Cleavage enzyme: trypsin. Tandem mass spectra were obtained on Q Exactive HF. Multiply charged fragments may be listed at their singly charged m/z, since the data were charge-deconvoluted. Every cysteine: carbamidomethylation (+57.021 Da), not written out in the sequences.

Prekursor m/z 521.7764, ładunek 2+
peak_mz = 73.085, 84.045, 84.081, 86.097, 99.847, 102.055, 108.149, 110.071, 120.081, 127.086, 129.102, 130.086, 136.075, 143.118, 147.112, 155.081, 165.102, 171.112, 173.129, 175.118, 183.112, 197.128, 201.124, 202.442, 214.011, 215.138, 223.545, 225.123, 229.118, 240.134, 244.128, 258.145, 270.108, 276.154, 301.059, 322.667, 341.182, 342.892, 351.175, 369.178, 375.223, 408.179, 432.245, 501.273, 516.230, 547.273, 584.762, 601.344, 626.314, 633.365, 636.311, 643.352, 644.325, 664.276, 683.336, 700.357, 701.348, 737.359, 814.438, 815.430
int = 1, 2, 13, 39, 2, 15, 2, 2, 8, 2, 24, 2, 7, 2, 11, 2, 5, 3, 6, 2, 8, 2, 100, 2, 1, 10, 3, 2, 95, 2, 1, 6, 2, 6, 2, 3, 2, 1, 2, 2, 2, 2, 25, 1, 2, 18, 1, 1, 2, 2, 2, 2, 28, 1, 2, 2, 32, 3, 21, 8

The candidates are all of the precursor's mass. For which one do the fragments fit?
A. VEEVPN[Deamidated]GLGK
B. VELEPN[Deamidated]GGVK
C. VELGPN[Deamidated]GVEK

VELGPN[Deamidated]GVEK, choice C. How many b and y ions match? 3 for A, 6 for B and 11 for C.

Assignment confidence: 99%
Peaks accounted for: 201.12 is a2, 229.12 is b2, 86.10 is immonium L/I, 701.35 is y7, 644.33 is y6, 432.25 is y4, 129.10 is y1-H2O, 814.44 is y8, 547.27 is y5, 102.06 is immonium E, 84.08 is immonium K-NH3, 147.11 is y1, 276.15 is y2, 258.15 is y2-H2O, 322.67 is y6^2+, 171.11 is LG internal, 270.11 is GPN[Deamidated] internal, 626.31 is y6-H2O, 84.05 is immonium E-H2O, 130.09 is y1-NH3, 375.22 is y3, 369.18 is PN[Deamidated]GV internal, 127.09 is GP-CO internal, 143.12 is LG-CO internal, 683.34 is y7-H2O, 155.08 is GP internal, 351.18 is y7^2+